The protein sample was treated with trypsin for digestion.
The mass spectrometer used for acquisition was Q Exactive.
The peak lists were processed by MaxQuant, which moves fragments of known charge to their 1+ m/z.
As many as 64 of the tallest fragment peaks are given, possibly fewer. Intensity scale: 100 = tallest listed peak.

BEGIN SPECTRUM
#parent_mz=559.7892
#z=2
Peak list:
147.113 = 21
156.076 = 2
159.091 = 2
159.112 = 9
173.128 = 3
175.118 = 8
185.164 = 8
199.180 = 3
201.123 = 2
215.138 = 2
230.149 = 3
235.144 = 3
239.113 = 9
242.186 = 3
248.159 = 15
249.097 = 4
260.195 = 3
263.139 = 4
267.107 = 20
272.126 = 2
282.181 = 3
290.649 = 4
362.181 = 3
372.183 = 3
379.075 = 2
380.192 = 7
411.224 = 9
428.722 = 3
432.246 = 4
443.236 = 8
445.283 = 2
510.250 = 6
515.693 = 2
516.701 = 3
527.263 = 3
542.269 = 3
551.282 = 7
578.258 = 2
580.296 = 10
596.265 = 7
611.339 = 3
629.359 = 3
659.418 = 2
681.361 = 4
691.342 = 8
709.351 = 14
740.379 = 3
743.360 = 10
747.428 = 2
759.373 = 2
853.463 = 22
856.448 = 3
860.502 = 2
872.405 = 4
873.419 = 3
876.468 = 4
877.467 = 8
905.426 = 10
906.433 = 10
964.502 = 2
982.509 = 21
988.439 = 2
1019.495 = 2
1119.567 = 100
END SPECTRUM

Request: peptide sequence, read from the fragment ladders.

The precursor m/z of 559.7892 at charge 2+ translates to a neutral mass of 1117.564 Da.

y series from the C-terminal end, starting value H2O + H+ (19.018):
y1 175.118: +156.100 = R
y? 443.236: +268.118 = tentatively H + M, order unknown
y? 580.296: +137.060 = H
y? 743.360: +163.064 = Y
y? 856.448: +113.088 = L/I
y? 1019.495: +163.047 = Y
End of the y ladder to MH+: 99.08 = V

Combined: VYLYH<268.118>R. These steps give only the mass of each gap. L = Leu or Ile.

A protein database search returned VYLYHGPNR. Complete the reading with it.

Gap 268.118 -> GPN (268.117)
Calculated mass 1117.567 Da; observed 1117.564 Da.

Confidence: firm
Marked peaks:
175.118 → y1+
235.144 → a2+
263.139 → b2+
290.649 → y5++
372.183 → y6++
428.722 → y7++
443.236 → y4+
510.250 → y8++
551.282 → precursor-NH3++
580.296 → y5+
743.360 → y6+
856.448 → y7+
1019.495 → y8+